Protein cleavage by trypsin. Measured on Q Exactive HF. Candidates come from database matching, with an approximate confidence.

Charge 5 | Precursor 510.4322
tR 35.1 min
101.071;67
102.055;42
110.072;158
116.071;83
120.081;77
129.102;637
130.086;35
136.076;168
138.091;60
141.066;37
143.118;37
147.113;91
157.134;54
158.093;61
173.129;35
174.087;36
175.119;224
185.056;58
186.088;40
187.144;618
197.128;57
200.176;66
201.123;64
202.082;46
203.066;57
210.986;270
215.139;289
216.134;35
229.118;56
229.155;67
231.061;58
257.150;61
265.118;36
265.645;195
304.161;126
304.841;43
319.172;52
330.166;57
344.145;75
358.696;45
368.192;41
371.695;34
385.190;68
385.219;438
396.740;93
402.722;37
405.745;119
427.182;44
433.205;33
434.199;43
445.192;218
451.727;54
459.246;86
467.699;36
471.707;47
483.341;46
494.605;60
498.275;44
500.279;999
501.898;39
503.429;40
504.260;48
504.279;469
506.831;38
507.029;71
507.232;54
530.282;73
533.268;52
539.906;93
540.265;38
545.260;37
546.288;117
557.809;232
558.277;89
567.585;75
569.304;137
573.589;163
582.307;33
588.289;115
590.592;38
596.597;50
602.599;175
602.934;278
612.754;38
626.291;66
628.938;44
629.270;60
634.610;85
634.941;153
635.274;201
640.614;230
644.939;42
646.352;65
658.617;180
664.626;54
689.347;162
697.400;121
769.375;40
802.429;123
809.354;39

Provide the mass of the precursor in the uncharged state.
Neutral mass: 2547.125 Da; formula: (m/z − 1.00728) × 5.

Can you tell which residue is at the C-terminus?
R = arginine.

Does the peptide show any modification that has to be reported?
None to report.

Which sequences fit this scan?
TIDDIANSTDNHYGEADKEFHR
Assignment confidence: 0.99

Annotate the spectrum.
y1 175.119 | y3 459.246 | y4 588.289 | y5++ 358.696 | y7++ 451.727 | y10++ 626.291 | y13++ 809.354 | y13+++ 539.906 | y14+++ 573.589 | y15+++ 602.599 | y16+++ 640.614 | b2 215.139 | b3 330.166 | b4 445.192 | b5 558.277 | y1-NH3 158.093 | b2-H2O 197.128 | b4-H2O 427.182 | b5-H2O 540.265 | a2 187.144 | a5 530.282 | precursor-H2O^5 506.831 | precursor-NH3^5 507.029 | IDD internal 344.145 | imm(E) 102.055 | imm(H) 110.072 | imm(F) 120.081 | imm(Y) 136.076 | precursor-NH3^5 M+1 507.232 | y15+++ M+1 602.934

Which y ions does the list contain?
y1, y3, y4, y5, y7, y10, y13, y14, y15 and y16.